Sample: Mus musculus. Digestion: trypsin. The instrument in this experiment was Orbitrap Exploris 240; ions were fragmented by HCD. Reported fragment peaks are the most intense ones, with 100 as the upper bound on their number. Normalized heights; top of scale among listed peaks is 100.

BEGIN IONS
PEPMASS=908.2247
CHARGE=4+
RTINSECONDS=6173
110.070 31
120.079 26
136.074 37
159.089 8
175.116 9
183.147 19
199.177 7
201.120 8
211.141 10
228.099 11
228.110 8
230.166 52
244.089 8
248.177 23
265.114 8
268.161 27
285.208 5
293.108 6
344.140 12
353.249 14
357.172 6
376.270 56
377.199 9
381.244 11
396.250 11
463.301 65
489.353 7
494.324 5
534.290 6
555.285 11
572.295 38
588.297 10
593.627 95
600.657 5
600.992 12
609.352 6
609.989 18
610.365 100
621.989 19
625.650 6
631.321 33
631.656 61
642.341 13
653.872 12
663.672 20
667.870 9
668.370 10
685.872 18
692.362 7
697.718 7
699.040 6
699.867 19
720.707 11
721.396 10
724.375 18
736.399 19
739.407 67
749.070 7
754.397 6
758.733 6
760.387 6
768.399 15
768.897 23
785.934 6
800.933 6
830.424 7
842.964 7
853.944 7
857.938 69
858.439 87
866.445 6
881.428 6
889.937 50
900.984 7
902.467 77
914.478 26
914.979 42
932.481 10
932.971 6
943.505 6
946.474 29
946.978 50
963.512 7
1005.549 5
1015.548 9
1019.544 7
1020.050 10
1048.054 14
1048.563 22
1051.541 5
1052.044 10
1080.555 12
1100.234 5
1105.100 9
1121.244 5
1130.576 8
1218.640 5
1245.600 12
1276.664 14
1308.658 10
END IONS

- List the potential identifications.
  (tmt)-M(ox)HAAYIRPGGVHQDLPLGLLDDIYEFSK(tmt) (near certain)

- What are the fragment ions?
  {"y3": 610.365, "b14^3": 593.627, "y5": 902.467, "y4": 739.407, "y2": 463.301, "b15^3 iso1": 631.656, "y1": 376.270, "cleaved tag": 230.166, "b14^2": 889.937, "b15^2 iso1": 946.978, "immonium Y": 136.074, "b15^3": 631.321, "immonium H": 110.070, "b15^2": 946.474, "internal PLG": 268.161, "immonium F": 120.079, "b12^2 iso1": 768.897, "y16^2 iso1": 1048.563, "b16^3": 663.672, "b11^2": 699.867, "internal LP-CO": 183.147, "b12^2": 768.399, "y16^2": 1048.054, "internal LDD": 344.140, "y8": 1245.600, "b13^3": 555.285, "internal LPLG": 381.244, "internal LP": 211.141, "y4-H2O": 721.396, "b17^2 iso1": 1052.044, "b1": 377.199, "y6": 1015.548, "y7": 1130.576, "internal YE-CO": 265.114, "internal QD": 244.089, "b14-NH3^2": 881.428, "internal YE": 293.108, "internal PLGLLD": 609.352, "internal QDL": 357.172, "internal PLGLL": 494.324, "b17^2": 1051.541}